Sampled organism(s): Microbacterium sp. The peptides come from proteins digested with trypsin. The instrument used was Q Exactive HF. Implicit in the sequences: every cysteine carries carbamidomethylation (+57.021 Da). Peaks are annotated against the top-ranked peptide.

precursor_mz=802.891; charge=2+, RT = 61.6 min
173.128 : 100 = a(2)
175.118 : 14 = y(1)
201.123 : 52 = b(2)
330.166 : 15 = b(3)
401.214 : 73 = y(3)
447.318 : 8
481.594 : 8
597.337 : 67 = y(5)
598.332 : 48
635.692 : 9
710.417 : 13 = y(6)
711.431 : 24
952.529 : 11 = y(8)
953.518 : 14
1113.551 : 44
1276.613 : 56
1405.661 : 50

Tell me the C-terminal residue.
That is arginine (R).

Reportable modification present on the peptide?
No, there is none to report.

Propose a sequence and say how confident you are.
TVEYCNQLPVPER
Estimated confidence: 99%

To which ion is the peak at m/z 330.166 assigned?
That peak, m/z 330.166, is b(3): the first 3 residues (TVE), charge 1+.

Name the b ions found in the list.
b2 and b3.